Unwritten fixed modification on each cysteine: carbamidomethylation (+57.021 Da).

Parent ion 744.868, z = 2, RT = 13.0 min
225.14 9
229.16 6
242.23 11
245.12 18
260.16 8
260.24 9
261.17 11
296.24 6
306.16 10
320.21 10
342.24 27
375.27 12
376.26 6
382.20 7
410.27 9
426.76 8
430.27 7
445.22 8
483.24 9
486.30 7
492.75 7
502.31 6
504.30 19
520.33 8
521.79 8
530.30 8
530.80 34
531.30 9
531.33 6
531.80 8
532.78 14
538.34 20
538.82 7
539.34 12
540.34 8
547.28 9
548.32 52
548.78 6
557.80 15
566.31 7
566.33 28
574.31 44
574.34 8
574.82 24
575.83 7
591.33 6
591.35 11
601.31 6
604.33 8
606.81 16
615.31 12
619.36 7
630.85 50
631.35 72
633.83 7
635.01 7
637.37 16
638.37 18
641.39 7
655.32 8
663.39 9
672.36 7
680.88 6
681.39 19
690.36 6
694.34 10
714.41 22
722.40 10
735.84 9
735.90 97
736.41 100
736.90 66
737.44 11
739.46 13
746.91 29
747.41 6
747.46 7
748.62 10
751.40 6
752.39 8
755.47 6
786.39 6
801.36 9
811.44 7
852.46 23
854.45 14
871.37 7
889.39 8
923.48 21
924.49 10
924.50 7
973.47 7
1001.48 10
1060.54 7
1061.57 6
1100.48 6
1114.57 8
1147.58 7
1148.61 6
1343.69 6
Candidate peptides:
1. EVISHANFSEDLK 0.99
Intensity explained: 39%
Bonds covered: 10 of 12
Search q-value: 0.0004
Observed mass: 1487.721 Da
Cleavage: one end was not made by the enzyme
Marked peaks:
y2 260.24
y3 375.27
y4 504.30
y5 591.35
y7 852.46
y7^2+ 426.76
y8 923.48
y9 1060.54
y9^2+ 530.80
y10 1147.58
y11^2+ 630.85
b2 229.16
b3 342.24
b5 566.33
b6 637.37
b7 751.40
b10 1114.57
b10^2+ 557.80
b11^2+ 615.31
y2-H2O 242.23
y4-H2O 486.30
b5-H2O 548.32
b6-H2O 619.36
a5 538.34
y10^2+ or y5-NH3 574.31
p-H2O^2+ 735.90
y8 isotope 924.49

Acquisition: This one is from Saccharomyces cerevisiae. Vacuoles isolated from stationary-phase yeast cells; label-free LC-MS/MS acquired on Orbitrap Eclipse and timsTOF Pro for cross-validation. enzyme=trypsin. Fragment tolerance: 0.5 m/z.